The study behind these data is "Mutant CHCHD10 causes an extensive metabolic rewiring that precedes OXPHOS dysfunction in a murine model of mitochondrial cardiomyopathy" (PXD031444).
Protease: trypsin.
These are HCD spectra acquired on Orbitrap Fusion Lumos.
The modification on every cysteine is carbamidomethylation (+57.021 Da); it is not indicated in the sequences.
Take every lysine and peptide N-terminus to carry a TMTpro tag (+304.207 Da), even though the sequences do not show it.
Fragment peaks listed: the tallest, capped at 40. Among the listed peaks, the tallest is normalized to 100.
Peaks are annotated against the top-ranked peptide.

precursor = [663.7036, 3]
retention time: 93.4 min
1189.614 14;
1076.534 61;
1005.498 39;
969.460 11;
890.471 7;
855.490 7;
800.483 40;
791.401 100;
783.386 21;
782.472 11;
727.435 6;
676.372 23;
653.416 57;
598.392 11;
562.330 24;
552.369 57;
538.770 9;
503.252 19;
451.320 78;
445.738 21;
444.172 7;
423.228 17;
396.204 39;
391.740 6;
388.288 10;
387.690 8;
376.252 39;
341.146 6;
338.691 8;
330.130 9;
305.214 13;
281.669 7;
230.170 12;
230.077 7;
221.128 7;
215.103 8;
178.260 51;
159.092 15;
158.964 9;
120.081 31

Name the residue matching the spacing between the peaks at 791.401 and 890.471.
A difference of 99.070 is observed; it matches valine (V), residue mass 99.068.

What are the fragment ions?
791.401,b4
451.320,y1
1076.534,b7
552.369,y2
653.416,y3
800.483,y4
1005.498,b6
376.252,b1
120.081,immonium F
562.330,b2
676.372,b3
159.092,immonium W
1189.614,b8
305.214,whole tag
782.472,y4-H2O
330.130,internal DVD
215.103,internal DV
890.471,b5
444.172,internal NDVD
230.077,internal ND
391.740,y4-H2O²⁺

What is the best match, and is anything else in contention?
AWNDVDALFTTK, 99%

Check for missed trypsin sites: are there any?
The peptide contains none.

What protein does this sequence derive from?
Spermatogenesis-defective protein 39 homolog (Vipas39, Q8BGQ1), residues 380 to 391.

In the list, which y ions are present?
y1, y2, y3 and y4.